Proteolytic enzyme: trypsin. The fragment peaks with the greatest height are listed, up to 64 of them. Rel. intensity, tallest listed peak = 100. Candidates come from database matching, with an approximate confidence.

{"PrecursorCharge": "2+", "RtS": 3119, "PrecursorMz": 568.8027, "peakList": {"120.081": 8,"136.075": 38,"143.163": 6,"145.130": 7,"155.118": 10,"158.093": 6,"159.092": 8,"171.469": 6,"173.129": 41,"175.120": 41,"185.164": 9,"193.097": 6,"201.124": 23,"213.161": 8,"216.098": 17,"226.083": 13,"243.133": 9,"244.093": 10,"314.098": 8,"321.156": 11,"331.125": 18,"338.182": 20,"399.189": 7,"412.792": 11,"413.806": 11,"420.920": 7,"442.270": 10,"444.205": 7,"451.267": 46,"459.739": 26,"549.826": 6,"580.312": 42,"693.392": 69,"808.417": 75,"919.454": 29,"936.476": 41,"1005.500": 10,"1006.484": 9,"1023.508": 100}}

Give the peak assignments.
immonium Y: 136.075
y1-NH3: 158.093
a2: 173.129
y1: 175.120
b2: 201.124
SQ internal: 216.098
LE internal: 243.133
QD internal: 244.093
y2-NH3: 321.156
SQD internal: 331.125
y2: 338.182
b4: 444.205
y3: 451.267
y7-H2O++: 459.739
y4: 580.312
y5: 693.392
y6: 808.417
y7-NH3: 919.454
y7: 936.476
y8-H2O: 1005.500
y8-NH3: 1006.484
y8: 1023.508

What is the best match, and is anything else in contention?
{"ISQDLELYR": 0.99}

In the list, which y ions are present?
y1, y2, y3, y4, y5, y6, y7 and y8.

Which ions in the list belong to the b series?
b2 and b4.

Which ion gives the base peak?
m/z 1023.508 is y8: the last 8 residues (SQDLELYR), charge 1+.